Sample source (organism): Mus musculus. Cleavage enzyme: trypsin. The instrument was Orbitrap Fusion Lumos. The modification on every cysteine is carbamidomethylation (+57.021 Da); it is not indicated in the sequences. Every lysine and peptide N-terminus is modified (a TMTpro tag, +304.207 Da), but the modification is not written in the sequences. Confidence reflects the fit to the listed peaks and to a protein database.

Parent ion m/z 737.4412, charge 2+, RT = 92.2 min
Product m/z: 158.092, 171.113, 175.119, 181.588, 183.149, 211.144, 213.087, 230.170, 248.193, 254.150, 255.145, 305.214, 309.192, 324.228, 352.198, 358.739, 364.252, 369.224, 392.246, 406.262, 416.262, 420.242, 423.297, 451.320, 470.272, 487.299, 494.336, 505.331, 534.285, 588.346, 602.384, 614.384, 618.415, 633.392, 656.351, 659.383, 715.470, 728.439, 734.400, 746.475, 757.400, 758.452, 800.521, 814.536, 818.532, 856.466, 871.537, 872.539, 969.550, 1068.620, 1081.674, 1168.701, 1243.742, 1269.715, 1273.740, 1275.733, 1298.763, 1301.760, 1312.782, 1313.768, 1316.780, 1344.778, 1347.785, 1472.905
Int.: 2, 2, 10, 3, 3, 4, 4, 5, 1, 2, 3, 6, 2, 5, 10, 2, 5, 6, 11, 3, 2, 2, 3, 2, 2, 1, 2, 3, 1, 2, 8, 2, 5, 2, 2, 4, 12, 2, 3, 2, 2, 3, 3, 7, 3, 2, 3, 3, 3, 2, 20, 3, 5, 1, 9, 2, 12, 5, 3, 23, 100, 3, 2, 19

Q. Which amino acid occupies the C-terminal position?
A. That is arginine (R).

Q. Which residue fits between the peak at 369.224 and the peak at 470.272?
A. Gap: 101.048 | Match: threonine (T) | Residue mass: 101.048

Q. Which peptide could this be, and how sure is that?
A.
  TVLVTWTPPR (prob. 0.99)

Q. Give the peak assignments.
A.
y1 175.119
y3-NH3 352.198
y3 369.224
tag ion 305.214
b3 618.415
b2 505.331
y2-NH3 255.145
b5 818.532
b1 406.262
y8 969.550
b5-H2O 800.521
y1-NH3 158.092
y4 470.272
y9 1068.620
y6 757.400
y7 856.466
y5 656.351
precursor-H2O++ 728.439
Probable second peptide in the scan: SPILVATAVAAR/2 at m/z 736.96, with y4 416.262, y5 487.299, y6 588.346, b3 602.384, y7 659.383, b4 715.470, y8 758.452, b5 814.536, y9 871.537, y11 1081.674